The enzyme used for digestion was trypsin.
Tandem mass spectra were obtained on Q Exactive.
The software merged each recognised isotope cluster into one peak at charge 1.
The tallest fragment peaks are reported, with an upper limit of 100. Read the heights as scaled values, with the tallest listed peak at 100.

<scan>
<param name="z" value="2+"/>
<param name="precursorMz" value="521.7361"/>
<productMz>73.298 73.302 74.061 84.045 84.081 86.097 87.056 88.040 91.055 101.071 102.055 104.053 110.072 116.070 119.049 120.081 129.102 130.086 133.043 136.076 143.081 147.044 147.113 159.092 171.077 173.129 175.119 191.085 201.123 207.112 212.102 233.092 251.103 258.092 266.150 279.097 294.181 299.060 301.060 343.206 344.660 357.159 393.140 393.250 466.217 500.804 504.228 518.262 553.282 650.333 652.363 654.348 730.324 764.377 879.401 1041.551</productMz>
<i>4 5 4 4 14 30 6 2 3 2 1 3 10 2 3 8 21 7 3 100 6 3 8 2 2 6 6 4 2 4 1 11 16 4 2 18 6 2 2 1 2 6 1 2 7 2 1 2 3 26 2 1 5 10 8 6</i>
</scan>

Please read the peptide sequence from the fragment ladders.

Precursor (2+) at m/z 521.7361: neutral mass 1041.458 Da.

Series: y; read from: C-terminus; start: water plus a proton (19.018):
y1 147.113: +128.095 = K
y2 294.181: +147.068 = F
y3 393.250: +99.069 = V
y4 553.282: +160.032 = C(+57.02)
y5 650.333: +97.051 = P
y6 764.377: +114.044 = N
y7 879.401: +115.024 = D
The whole peptide (MH+) lies 163.06 above the last y ion, matching Y

Take a proton (1.007) as the start and read the b series from the N-terminus:
b2 279.097: +278.090 = a gap (could be D + Y, or F + M, or M + M(+15.99), in either order)
b3 393.140: +114.043 = N

Peptide matched to the spectrum: YDNPC(cam)VFK, computed mass 1041.459 Da.

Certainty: very high
Matched peaks: {"84.08": "K-NH3 immonium", "87.06": "N immonium", "88.04": "D immonium", "120.08": "F immonium", "129.10": "y1-H2O", "130.09": "y1-NH3", "133.04": "C(cam) immonium", "136.08": "Y immonium", "147.11": "y1", "212.10": "internal NP", "251.10": "a2", "258.09": "internal PC(cam)", "279.10": "b2", "294.18": "y2", "357.16": "internal PC(cam)V", "393.14": "b3", "393.25": "y3", "504.23": "internal PC(cam)VF", "553.28": "y4", "650.33": "y5", "764.38": "y6", "879.40": "y7"}